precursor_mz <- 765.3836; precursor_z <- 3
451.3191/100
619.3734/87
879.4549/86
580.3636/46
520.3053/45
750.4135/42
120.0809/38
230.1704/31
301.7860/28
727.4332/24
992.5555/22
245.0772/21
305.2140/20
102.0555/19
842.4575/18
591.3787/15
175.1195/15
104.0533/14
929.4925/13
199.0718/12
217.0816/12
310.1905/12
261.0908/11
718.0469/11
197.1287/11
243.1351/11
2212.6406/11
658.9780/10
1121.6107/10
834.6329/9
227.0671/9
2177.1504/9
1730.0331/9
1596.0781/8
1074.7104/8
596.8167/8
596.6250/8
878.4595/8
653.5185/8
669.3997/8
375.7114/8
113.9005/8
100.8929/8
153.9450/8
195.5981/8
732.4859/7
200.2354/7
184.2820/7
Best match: [TMTpro]-SQVMELEDESDFEK[TMTpro]
ID confidence: very high, 99%
Modifications: a TMTpro tag on the N-terminus and a TMTpro tag on K14
Calculated monoisotopic mass: 2293.1281 Da
Precursor error: +0.4 ppm
Bond coverage: 9 of 13
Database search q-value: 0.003
Order taken from the database: S1-Q2, L6-E9
Assigned peaks:
451.3191/100 "y(1)"
619.3734/87 "b(3)"
879.4549/86 "b(5)"
580.3636/46 "y(2)"
520.3053/45 "b(2)"
750.4135/42 "b(4)"
120.0809/38 "F immonium"
230.1704/31 "none"
301.7860/28 "none"
727.4332/24 "y(3)"
992.5555/22 "none"
245.0772/21 "internal ED"
305.2140/20 "cleaved tag"
102.0555/19 "E immonium"
842.4575/18 "y(4)"
591.3787/15 "a(3)"
175.1195/15 "none"
104.0533/14 "M immonium"
929.4925/13 "y(5)"
199.0718/12 "internal ES-H2O"
217.0816/12 "internal ES"
310.1905/12 "none"
261.0908/11 "internal ME"
718.0469/11 "none"
197.1287/11 "none"
243.1351/11 "internal EL"
2212.6406/11 "none"
658.9780/10 "none"
1121.6107/10 "none"
834.6329/9 "none"
227.0671/9 "internal ED-H2O"
2177.1504/9 "none"
1730.0331/9 "none"
1596.0781/8 "none"
1074.7104/8 "none"
596.8167/8 "none"
596.6250/8 "none"
878.4595/8 "none"
653.5185/8 "none"
669.3997/8 "none"
375.7114/8 "none"
113.9005/8 "none"
100.8929/8 "none"
153.9450/8 "none"
195.5981/8 "none"
732.4859/7 "none"
200.2354/7 "none"
184.2820/7 "none"

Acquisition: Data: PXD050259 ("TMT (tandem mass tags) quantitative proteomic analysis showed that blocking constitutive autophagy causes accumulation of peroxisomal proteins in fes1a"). The sample was prepared from Arabidopsis thaliana. Experimental condition: material: seedlings; medium: MS solid medium. Enzyme used for proteolysis: trypsin. Fragmentation: HCD; instrument: Q Exactive HF.